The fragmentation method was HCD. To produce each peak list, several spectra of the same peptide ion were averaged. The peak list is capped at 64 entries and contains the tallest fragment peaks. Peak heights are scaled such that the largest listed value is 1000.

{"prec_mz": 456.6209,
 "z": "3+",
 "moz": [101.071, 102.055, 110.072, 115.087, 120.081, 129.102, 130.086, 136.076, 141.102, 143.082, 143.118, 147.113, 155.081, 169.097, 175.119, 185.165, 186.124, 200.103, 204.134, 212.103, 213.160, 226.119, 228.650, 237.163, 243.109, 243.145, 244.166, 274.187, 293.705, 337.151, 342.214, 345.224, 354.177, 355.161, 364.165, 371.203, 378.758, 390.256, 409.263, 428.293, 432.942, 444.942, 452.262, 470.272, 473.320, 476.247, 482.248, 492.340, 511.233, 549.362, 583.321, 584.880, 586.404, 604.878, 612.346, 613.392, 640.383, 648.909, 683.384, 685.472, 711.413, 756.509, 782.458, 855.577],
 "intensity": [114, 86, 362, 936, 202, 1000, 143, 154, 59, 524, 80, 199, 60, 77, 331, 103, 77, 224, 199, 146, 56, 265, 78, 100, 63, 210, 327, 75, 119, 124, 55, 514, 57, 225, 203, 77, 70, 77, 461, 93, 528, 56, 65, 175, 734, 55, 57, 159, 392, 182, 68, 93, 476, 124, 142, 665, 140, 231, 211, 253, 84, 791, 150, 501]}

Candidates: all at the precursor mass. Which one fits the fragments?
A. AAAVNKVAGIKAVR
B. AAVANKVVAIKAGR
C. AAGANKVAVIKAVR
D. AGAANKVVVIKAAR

C, sequence AAGANKVAVIKAVR.

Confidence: near certain, 99%
Labelled peaks: a2 = 115.087, b2 = 143.082, y1 = 175.119, int(VI-CO) = 185.165, b3 = 200.103, int(VI) = 213.160, y4-NH3²⁺ = 228.650, y4²⁺ = 237.163, int(GAN) = 243.109, int(NK) = 243.145, y2 = 274.187, y5²⁺ = 293.705, int(NKV) = 342.214, y3 = 345.224, int(GANK) = 371.203, y7²⁺ = 378.758, y11³⁺ = 390.256, y12³⁺ = 409.263, y8²⁺ = 428.293, y13³⁺ = 432.942, y4 = 473.320, y9²⁺ = 492.340, y10²⁺ = 549.362, y11²⁺ = 584.880, y5 = 586.404, y12-NH3²⁺ = 604.878, b7 = 612.346, y12²⁺ = 613.392, y13²⁺ = 648.909, b8 = 683.384, y6 = 685.472, y7 = 756.509, b9 = 782.458, y8 = 855.577